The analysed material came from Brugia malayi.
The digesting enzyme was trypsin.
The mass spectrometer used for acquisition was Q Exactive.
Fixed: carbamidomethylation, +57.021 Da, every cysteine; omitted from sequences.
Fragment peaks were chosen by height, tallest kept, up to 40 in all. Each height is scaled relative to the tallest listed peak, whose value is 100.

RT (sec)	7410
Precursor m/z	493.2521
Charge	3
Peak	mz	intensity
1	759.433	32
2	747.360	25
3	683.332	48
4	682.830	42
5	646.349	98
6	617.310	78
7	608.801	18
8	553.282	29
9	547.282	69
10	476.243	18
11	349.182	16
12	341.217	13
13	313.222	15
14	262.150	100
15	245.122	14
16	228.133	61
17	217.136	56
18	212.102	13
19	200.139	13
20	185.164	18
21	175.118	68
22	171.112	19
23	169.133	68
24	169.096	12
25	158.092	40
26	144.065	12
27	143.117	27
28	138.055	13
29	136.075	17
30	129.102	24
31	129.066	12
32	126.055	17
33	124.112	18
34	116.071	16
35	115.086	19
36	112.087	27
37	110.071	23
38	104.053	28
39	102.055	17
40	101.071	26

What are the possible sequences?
{"IMQTTRPATESSR": "firm"}

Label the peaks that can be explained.
175.12: y1, 262.15: y2, 349.18: y3, 747.36: y7, 553.28: y10 2+, 617.31: y11 2+, 682.83: y12 2+, 608.80: b11 2+, 158.09: y1-NH3, 245.12: y2-NH3, 217.14: a2, 169.10: int(PA), 101.07: imm Q, 102.06: imm E, 104.05: imm M, 112.09: imm R-NH3, 683.33: y12 2+ isotope